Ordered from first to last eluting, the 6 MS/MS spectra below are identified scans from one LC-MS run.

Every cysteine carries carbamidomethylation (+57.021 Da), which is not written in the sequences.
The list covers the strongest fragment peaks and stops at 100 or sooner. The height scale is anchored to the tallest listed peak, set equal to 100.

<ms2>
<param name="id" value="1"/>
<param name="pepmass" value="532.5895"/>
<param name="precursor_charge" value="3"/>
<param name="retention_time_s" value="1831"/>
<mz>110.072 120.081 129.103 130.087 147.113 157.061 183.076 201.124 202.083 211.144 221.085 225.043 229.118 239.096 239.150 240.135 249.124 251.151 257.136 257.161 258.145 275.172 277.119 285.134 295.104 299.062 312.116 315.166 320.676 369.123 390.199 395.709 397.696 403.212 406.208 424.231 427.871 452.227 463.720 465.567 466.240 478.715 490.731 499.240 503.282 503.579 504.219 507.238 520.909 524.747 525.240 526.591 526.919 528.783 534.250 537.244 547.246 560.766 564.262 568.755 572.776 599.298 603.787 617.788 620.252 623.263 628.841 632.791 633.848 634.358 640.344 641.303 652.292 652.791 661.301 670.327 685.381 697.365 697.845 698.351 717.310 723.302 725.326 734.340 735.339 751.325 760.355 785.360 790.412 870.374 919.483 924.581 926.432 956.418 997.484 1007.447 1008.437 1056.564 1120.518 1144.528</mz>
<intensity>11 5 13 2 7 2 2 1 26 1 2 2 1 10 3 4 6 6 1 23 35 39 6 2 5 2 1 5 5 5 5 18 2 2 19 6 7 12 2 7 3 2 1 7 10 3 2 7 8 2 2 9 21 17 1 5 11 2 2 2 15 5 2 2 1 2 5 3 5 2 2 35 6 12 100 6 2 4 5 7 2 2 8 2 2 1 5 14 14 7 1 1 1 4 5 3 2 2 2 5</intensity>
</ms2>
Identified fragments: y1 +K = 147.113 | y2 +Q = 275.172 | y3 +D = 390.199 | y4 +L = 503.282 | y5 +H = 640.344 | y5++ = 320.676 | y6 +G = 697.365 | y7++ +N = 406.208 | y8 +D = 926.432 | y8++ = 463.720 | y9++ +A = 499.240 | y10++ +F = 572.776 | y11++ +H = 641.303 | y11+++ = 427.871 | y12++ +L = 697.845 | y12+++ = 465.567 | y13+++ +N = 503.579 | b2 +SN = 202.083 | b3 +L = 315.166 | b4 +H = 452.227 | b5 +F = 599.298 | b6 +A = 670.327 | b7 +D = 785.360 | b9 +NG = 956.418 | b9++ = 478.715 | b10++ +H = 547.246 | b11++ +L = 603.787 | b12++ +D = 661.301 | b13++ +Q = 725.326 | y1-H2O = 129.103 | y1-NH3 = 130.087 | y2-H2O = 257.161 | y2-NH3 = 258.145 | y7-NH3++ = 397.696 | y9-NH3++ = 490.731 | y10-NH3++ = 564.262 | y11-NH3++ = 632.791 | b12-H2O++ = 652.292 | b12-NH3++ = 652.791 | a4 = 424.231 | prec-H2O+++ = 526.591 | prec-NH3+++ = 526.919 | internal LD-CO = 201.124 | internal LD = 229.118 | internal LH = 251.151 | internal HF = 285.134 | immonium H = 110.072 | immonium F = 120.081 | y12++ isotope = 698.351
ID: SNLHFADNGHLDQK [99%]
Bonds covered: 13 of 13; Protein match: PiggyBac transposable element-derived protein 1 (PGBD1, Q96JS3); Position in protein: 503-516

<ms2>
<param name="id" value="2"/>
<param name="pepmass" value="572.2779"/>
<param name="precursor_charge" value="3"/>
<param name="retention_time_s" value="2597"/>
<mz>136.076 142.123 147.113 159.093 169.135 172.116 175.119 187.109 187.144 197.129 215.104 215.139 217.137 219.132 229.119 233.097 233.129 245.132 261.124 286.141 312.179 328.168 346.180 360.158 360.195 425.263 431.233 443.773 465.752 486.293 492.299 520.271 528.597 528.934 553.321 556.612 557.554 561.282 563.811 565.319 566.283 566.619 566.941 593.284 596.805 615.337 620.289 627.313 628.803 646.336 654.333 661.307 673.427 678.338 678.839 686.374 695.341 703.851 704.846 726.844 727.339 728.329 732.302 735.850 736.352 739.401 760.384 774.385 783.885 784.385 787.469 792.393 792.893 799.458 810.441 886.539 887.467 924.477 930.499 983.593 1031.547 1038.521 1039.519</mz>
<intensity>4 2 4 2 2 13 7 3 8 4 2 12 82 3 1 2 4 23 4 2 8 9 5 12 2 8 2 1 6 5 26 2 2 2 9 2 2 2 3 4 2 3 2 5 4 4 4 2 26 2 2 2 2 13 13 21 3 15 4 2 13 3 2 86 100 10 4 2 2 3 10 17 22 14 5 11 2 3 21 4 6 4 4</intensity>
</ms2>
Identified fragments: y1 +R = 175.119 | y2 +H = 312.179 | y3 +L = 425.263 | y4 +Q = 553.321 | y5 +W = 739.401 | y6 +A = 810.441 | y7 +N = 924.477 | y8 +N = 1038.521 | y9++ +M(+15.99) = 593.284 | y10++ +A = 628.803 | y11++ +V = 678.338 | y12++ +D = 735.850 | y13++ +I = 792.393 | y13+++ = 528.597 | b2 +MI = 245.132 | b3 +D = 360.158 | y9-CH4SO++ = 561.282 | y10-CH4SO++ = 596.805 | y10-NH3++ = 620.289 | y11-CH4SO++ = 646.336 | y12-CH4SO++ = 703.851 | y12-H2O++ = 726.844 | y12-NH3++ = 727.339 | y13-NH3++ = 783.885 | a2 = 217.137 | internal DV-CO = 187.109 | internal DV = 215.104 | internal ID = 229.119 | internal DVA = 286.141 | immonium W = 159.093 | y13+++ isotope = 528.934 | y11++ isotope = 678.839 | y12++ isotope = 736.352 | y13-NH3++ isotope = 784.385 | y13++ isotope = 792.893 | y8 isotope = 1039.519
ID: MIDVAM(+15.99)NNAWQLHR [99%]
Bonds covered: 13 of 13; Protein match: PiggyBac transposable element-derived protein 1 (PGBD1, Q96JS3); Position in protein: 766-779

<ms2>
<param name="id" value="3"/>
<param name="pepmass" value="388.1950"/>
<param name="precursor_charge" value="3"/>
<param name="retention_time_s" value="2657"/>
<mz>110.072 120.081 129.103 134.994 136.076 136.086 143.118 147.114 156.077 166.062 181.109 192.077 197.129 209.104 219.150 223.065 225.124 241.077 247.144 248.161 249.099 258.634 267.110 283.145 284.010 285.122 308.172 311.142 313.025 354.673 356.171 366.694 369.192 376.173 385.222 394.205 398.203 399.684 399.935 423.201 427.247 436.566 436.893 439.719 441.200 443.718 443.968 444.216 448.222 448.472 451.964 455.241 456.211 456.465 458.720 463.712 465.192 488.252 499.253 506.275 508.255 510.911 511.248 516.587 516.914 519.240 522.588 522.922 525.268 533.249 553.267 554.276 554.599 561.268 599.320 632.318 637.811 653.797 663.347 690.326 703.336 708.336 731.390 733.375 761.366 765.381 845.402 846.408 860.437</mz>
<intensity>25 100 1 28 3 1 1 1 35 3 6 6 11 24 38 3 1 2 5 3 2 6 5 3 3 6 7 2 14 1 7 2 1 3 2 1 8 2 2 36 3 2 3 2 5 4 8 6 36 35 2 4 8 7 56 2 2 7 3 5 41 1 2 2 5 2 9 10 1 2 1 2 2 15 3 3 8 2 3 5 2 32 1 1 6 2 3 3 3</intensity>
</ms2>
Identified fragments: y1 +H = 156.077 | y2 +E = 285.122 | y3 +L = 398.203 | y4 +Y = 561.268 | y5 +F = 708.336 | y5++ = 354.673 | y6 +H = 845.402 | y6++ = 423.201 | y7++ +A = 458.720 | y8++ +V = 508.255 | b2 +FV = 247.144 | b4 +AH = 455.241 | y2-H2O = 267.110 | y5-H2O = 690.326 | y8-H2O++ = 499.253 | a2 = 219.150 | a4 = 427.247 | internal AH-CO = 181.109 | internal AH = 209.104 | internal FY-CO = 283.145 | internal VAH = 308.172 | internal FY = 311.142 | internal AHF = 356.171 | internal AHFY = 519.240 | internal FYLE = 553.267 | immonium H = 110.072 | immonium F = 120.081 | immonium Y = 136.076 | y6 isotope = 846.408
ID: FVAHFYLEH [99%]
Bonds covered: 8 of 8; Protein match: PiggyBac transposable element-derived protein 1 (PGBD1, Q96JS3); Position in protein: 795-803

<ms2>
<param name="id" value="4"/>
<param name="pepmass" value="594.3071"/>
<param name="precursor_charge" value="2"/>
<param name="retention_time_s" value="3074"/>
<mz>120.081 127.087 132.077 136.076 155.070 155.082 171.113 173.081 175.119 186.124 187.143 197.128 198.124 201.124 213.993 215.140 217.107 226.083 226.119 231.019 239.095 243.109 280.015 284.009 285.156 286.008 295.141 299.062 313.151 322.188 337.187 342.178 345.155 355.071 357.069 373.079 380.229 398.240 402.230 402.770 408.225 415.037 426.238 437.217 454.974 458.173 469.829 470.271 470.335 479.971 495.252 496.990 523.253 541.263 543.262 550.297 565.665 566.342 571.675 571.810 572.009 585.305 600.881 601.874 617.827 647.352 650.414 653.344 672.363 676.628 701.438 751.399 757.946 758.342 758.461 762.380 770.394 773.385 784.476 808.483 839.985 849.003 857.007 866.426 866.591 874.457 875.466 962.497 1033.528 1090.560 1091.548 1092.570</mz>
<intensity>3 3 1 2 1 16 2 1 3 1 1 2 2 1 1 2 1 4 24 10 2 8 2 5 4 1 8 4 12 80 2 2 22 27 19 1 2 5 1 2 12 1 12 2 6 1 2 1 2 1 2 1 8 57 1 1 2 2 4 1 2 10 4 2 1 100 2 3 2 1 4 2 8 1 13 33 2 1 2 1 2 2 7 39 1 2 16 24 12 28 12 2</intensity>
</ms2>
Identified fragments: y1 +R = 175.119 | y2 +F = 322.188 | y3 +D = 437.217 | y4 +L = 550.297 | y5 +P = 647.352 | y6 +D = 762.380 | y7 +L = 875.466 | y8 +S = 962.497 | y9 +A = 1033.528 | y10 +G = 1090.560 | b2 +PG = 155.082 | b3 +A = 226.119 | b4 +S = 313.151 | b5 +L = 426.238 | b6 +D = 541.263 | b8 +PL = 751.399 | b9 +D = 866.426 | b4-H2O = 295.141 | b5-H2O = 408.225 | b6-H2O = 523.253 | a2 = 127.087 | a3 = 198.124 | a4 = 285.156 | a5 = 398.240 | prec-H2O++ = 585.305 | internal SL = 201.124 | immonium F = 120.081
ID: PGASLDPLDFR [99%]
Bonds covered: 10 of 10; Protein match: PiggyBac transposable element-derived protein 1 (PGBD1, Q96JS3); Position in protein: 783-793

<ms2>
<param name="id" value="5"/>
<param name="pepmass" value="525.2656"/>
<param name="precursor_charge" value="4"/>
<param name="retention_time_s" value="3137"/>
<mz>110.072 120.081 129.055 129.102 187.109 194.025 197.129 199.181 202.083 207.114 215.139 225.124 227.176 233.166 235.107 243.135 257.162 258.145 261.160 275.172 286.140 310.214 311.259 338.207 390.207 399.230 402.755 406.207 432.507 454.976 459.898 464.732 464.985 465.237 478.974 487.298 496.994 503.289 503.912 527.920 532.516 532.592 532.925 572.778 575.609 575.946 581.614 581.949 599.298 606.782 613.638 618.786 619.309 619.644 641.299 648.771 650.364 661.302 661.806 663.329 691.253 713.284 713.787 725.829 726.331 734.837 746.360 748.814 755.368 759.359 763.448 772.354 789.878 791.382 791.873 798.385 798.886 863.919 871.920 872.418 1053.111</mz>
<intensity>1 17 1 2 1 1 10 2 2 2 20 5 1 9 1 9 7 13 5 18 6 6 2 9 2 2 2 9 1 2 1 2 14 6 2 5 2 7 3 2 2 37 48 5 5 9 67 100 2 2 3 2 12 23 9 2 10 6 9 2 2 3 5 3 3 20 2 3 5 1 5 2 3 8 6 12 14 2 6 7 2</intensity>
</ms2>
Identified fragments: y2 +QK = 275.172 | y7++ = 406.207 | y10++ +FAD = 572.778 | y11++ +H = 641.299 | y15++ = 871.920 | y15+++ = 581.614 | y16+++ +I = 619.309 | y16++++ = 464.732 | b2 +EL = 243.135 | b4 +IF = 503.289 | b14++ = 798.385 | b14+++ = 532.592 | y1-H2O = 129.102 | y2-H2O = 257.162 | y2-NH3 = 258.145 | y13-NH3++ = 746.360 | b2-H2O = 225.124 | b3-H2O = 338.207 | b14-NH3++ = 789.878 | a2 = 215.139 | immonium H = 110.072 | immonium F = 120.081 | b14+++ isotope = 532.925 | y15+++ isotope = 581.949 | y16+++ isotope = 619.644 | b14++ isotope = 798.886 | y15++ isotope = 872.418
ID: ELIFSNLHFADNGHLDQK [90%]
Bonds covered: 8 of 17; Protein match: PiggyBac transposable element-derived protein 1 (PGBD1, Q96JS3); Position in protein: 499-516

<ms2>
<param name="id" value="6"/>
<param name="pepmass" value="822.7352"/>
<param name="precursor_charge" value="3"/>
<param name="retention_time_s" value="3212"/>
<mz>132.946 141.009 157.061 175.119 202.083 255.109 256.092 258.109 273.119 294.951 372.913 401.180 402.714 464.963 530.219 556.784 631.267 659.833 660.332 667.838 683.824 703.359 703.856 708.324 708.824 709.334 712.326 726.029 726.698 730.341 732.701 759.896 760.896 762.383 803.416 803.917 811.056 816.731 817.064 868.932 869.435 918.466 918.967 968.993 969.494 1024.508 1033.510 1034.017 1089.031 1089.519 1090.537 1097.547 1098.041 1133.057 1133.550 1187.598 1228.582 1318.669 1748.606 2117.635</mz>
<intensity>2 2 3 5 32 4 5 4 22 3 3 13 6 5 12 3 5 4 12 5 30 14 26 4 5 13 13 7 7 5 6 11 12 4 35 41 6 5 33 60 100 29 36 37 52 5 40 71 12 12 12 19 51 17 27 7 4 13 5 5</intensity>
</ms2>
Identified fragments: y1 +R = 175.119 | y11 = 1318.669 | y11++ = 659.833 | y12++ +S = 703.359 | y13++ +L = 759.896 | y14++ +S = 803.416 | y15++ +M = 868.932 | y16++ +V = 918.466 | y17++ +T = 968.993 | y18++ +E = 1033.510 | y19++ +Q = 1097.547 | y20++ +A = 1133.057 | b2 +NS = 202.083 | b3 +A = 273.119 | b4 +Q = 401.180 | b5 +E = 530.219 | b6 +T = 631.267 | b7 +V = 730.341 | b20++ = 1089.031 | y18-H2O++ = 1024.508 | b3-H2O = 255.109 | b3-NH3 = 256.092 | b7-H2O = 712.326 | prec-H2O+++ = 816.731 | prec-NH3+++ = 817.064 | internal QE = 258.109 | y14++ isotope = 803.917 | y15++ isotope = 869.435 | y16++ isotope = 918.967 | y17++ isotope = 969.494 | y18++ isotope = 1034.017 | y20++ isotope = 1133.550
ID: NSAQETVMSLSPMTEEIVTKDR [99%]
Bonds covered: 12 of 21; Protein match: PiggyBac transposable element-derived protein 1 (PGBD1, Q96JS3); Position in protein: 245-266

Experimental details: Sample: Homo sapiens. Fragmentation by HCD.